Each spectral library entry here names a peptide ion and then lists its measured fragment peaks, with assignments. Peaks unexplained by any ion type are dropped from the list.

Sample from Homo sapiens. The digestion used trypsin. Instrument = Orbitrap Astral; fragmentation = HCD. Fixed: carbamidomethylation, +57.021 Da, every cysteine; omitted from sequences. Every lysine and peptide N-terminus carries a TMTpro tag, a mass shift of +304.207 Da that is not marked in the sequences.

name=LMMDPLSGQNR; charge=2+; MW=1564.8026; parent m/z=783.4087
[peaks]
175.119,0.03 "y1"
272.134,0.08 "y2-17"
298.176,0.03 "int. PLS"
305.213,0.11 "whole tag"
418.298,0.09 "b1"
457.216,0.03 "y4-17"
474.245,0.06 "y4"
483.256,0.06 "int. PLSGQ"
754.383,0.09 "y7-17"
771.410,1.00 "y7"
795.404,0.26 "b4"
869.407,0.05 "y8-17"
Conf.: almost certain, 99%

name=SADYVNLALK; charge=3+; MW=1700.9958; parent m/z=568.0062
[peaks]
136.075,0.40 "imm(Y)"
157.133,0.03 "int. LA-28"
185.128,0.07 "int. LA"
200.139,0.09 "int. NL-28"
214.119,0.10 "int. VN"
228.134,0.06 "int. NL"
305.215,0.13 "whole tag"
392.244,0.08 "b1"
451.318,0.81 "y1"
564.402,0.66 "y2"
578.309,0.80 "b3"
635.439,0.33 "y3"
713.380,0.08 "a4"
741.372,1.00 "b4"
748.524,0.05 "y4"
840.439,0.26 "b5"
926.489,0.04 "a6"
954.482,0.36 "b6"
Conf.: almost certain, 99%